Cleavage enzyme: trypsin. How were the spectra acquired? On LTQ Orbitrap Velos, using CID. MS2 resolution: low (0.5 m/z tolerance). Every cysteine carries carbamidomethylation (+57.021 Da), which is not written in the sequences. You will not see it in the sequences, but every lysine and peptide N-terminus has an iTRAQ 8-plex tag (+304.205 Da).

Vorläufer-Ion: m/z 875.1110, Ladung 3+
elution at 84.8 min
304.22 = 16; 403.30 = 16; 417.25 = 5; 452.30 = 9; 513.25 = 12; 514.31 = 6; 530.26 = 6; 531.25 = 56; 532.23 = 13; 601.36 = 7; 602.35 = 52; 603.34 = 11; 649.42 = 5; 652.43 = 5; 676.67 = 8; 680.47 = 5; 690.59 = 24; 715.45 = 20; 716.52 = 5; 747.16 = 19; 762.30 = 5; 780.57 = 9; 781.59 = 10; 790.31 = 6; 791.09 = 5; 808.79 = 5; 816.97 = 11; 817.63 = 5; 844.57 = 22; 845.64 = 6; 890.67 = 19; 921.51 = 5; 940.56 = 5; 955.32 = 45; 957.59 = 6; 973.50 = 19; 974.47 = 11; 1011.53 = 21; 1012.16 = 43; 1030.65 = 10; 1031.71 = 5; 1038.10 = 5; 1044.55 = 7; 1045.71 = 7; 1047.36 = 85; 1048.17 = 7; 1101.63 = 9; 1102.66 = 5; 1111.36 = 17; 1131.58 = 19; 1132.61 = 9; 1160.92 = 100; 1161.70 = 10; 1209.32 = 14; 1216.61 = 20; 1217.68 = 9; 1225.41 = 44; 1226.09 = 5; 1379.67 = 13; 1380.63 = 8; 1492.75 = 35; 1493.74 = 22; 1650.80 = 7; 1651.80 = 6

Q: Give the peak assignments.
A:
ion	m/z
y_2 +ER	304.22
y_3 +V	403.30
y_4 +Q	531.25
y_5 +A	602.35
y_6 +L	715.45
y_7 +E	844.57
y_8 +E	973.50
y_9 +A	1044.55
y_10 +S	1131.58
b_1 +F	452.30
b_3 +SL	652.43
b_4 +Q	780.57
b_6 +SY	1030.65
b_7 +A	1101.63
b_8 +D	1216.61
b_9 +Y	1379.67
b_9²⁺	690.59
b_10 +I	1492.75
b_10²⁺	747.16
b_11²⁺ +S	790.31
b_12 +A	1650.80
b_13²⁺ +E	890.67
b_14²⁺ +E	955.32
b_15²⁺ +L	1011.53
b_16²⁺ +A	1047.36
b_17²⁺ +Q	1111.36
b_18²⁺ +V	1160.92
b_19²⁺ +E	1225.41
y_4-H2O	513.25
b_11-H2O²⁺	781.59
b_12-H2O²⁺	816.97
b_16-H2O²⁺	1038.10
y_4+i	532.23
y_5+i	603.34
y_6+i	716.52
y_7+i	845.64
y_8+i	974.47
b_6+i	1031.71
b_7+i	1102.66
y_10+i	1132.61
b_8+i	1217.68
b_9+i	1380.63
b_10+i	1493.74
b_12+i	1651.80

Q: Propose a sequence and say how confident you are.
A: FSLQSYADYISAEELAQVER
P(correct): 99%

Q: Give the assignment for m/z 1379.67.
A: For m/z 1379.67, the assignment is b_9: the first 9 residues (FSLQSYADY), charge 1+.

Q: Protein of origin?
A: E3 ubiquitin-protein ligase RNF123 (Rnf123, D3ZXK7, Rattus norvegicus), residues 1214 to 1233.

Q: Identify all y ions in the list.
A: y2, y3, y4, y5, y6, y7, y8, y9 and y10.